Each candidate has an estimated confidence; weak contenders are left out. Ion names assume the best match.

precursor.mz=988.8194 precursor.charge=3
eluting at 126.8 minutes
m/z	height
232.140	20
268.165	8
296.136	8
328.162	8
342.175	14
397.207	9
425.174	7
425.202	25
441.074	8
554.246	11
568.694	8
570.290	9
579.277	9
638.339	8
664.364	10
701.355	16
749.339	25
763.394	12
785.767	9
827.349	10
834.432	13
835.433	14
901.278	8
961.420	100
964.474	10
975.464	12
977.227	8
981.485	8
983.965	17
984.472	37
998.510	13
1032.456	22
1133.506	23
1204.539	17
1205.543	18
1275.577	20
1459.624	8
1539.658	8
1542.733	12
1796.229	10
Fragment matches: 232.140 [y2], 749.339 [y7], 961.420 [y9], 1032.456 [y10], 1133.506 [y11], 1204.539 [y12], 1275.577 [y13], 1542.733 [y16], 983.965 [y20^2+], 328.162 [b3], 998.510 [b9], 975.464 [y20-NH3^2+], 981.485 [b9-NH3], 268.165 [internal PGL], 342.175 [internal NNL], 397.207 [internal EPGL], 425.202 [internal EPPT], 579.277 [internal PPTEPG], 984.472 [y20^2+ iso1], 1205.543 [y12 iso1]
Candidate: VNNLLDSLEPPTEPGLAATAPDSESVDGR 0.90
PTMs: none
Chemical formula: C125H202N34O49
Calculated monoisotopic mass: 2963.4360 Da
Bonds covered: 10 of 28
From protein: Trafficking from ER to golgi regulator (TFG, A0A671V126)
Neutral mass: 2963.436 Da
Order not fixed by the main ion series: V1-N3, L4-E9, P10-E13, P14-L16, P21-D22, S23-D27, G28-R29

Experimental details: This one is from Sparus aurata. The protease used was trypsin. Analysis was carried out on Q Exactive.